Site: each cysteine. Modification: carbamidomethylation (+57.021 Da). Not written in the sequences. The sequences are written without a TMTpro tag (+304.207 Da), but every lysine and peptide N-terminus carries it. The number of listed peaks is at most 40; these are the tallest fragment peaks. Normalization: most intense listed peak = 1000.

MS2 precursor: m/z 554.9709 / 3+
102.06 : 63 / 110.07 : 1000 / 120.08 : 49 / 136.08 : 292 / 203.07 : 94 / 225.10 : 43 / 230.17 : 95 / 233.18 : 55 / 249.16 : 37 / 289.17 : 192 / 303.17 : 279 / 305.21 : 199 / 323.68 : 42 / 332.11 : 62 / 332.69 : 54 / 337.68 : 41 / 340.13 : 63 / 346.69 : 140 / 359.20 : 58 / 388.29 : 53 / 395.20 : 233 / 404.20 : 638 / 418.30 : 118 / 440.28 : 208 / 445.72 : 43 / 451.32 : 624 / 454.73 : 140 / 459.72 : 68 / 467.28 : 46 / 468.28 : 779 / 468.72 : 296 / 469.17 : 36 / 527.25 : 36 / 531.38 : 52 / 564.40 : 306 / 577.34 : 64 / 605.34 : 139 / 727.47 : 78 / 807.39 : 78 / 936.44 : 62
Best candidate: YHSDEYIK (99%)
PTMs: only the fixed ones; Formula: C64[13C]14H117N13[15N]4O22; Theoretical neutral mass: 1661.8910 Da; Error: -0.1 ppm; Share of listed intensity explained: 85%; Bonds covered: 7 of 7; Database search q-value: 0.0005; Protein match: Histone deacetylase 2 (HDAC2, Q92769); Measured neutral mass: 1661.891 Da
Marked peaks: imm E (102.06), imm H (110.07), imm Y (136.08), SD internal (203.07), HS internal (225.10), b2^2+ (303.17), intact tag (305.21), SDE internal (332.11), b3-H2O^2+ (337.68), HSD internal (340.13), b3^2+ (346.69), b4-H2O^2+ (395.20), b4^2+ (404.20), a1 (440.28), y1 (451.32), b5-H2O^2+ (459.72), b1 (468.28), b5^2+ (468.72), HSDE internal (469.17), y2 (564.40), a2 (577.34), b2 (605.34), y3 (727.47), b4 (807.39), b5 (936.44)

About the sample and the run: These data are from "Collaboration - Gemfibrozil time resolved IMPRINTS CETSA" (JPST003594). The origin of the sample is Homo sapiens. Conditions of this sample: strain: PC3; fraction: 8. The peptides result from digestion with trypsin. These are HCD spectra acquired on Q Exactive.